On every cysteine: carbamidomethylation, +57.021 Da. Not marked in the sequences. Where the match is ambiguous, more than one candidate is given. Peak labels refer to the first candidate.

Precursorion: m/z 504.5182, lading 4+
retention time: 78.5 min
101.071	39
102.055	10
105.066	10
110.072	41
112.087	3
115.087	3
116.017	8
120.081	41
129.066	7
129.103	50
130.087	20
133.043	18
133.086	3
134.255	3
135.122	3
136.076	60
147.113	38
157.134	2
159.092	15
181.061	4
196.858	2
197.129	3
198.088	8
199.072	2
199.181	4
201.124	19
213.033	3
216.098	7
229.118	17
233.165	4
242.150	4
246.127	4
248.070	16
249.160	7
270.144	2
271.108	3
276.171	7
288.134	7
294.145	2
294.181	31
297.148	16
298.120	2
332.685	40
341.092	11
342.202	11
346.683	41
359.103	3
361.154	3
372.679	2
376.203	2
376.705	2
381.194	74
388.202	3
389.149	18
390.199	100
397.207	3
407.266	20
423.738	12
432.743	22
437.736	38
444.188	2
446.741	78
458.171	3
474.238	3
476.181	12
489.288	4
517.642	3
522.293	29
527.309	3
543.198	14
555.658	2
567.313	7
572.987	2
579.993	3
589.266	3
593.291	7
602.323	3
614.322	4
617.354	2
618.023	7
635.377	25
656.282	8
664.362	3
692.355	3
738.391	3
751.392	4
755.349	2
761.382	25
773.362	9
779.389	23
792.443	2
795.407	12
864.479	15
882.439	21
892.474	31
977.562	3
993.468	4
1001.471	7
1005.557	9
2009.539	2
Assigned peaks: 147.113 (y1) | 294.181 (y2) | 407.266 (y3) | 522.293 (y4) | 635.377 (y5) | 795.407 (y6) | 882.439 (y7) | 593.291 (b5) | 297.148 (b5^2+) | 692.355 (b6) | 346.683 (b6^2+) | 779.389 (b7) | 390.199 (b7^2+) | 892.474 (b8) | 446.741 (b8^2+) | 1005.557 (b9) | 567.313 (b10^2+) | 129.103 (y1-H2O) | 130.087 (y1-NH3) | 276.171 (y2-H2O) | 993.468 (y8-NH3) | 761.382 (b7-H2O) | 381.194 (b7-H2O^2+) | 437.736 (b8-H2O^2+) | 664.362 (a6) | 751.392 (a7) | 864.479 (a8) | 977.562 (a9) | 198.088 (QS-H2O internal) | 201.124 (SL internal) | 216.098 (QS internal) | 229.118 (ID internal) | 242.150 (LQ internal) | 248.070 (SC internal) | 342.202 (IDL internal) | 361.154 (SCI internal) | 389.149 (CID internal) | 476.181 (SCID internal) | 101.071 (Q immonium) | 110.072 (H immonium) | 112.087 (R-NH3 immonium) | 120.081 (F immonium) | 133.043 (C(cam) immonium)
Top candidate: HARNNVSLLQSCIDLFK (confidence 99%)
Modifications: only the fixed ones
Molecular formula: C87H143N27O26S
Mass error: +0.9 ppm
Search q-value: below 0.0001
From protein: Sorting nexin-5 (Snx5, Q9D8U8)
Taxon: Mus musculus
Measured neutral mass: 2014.044 Da
Residues whose order the peaks leave open: H1-N5

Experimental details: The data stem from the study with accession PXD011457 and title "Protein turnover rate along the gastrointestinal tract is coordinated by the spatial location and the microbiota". Sample: Mus musculus. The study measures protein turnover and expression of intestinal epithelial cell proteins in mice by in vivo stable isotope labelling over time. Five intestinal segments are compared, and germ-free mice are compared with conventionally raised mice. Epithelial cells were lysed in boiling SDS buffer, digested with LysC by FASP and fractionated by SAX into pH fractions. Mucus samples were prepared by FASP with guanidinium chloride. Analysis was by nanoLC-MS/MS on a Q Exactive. Recorded for this sample: fraction: SAX fraction pH 3. The experiment used HCD for fragmentation.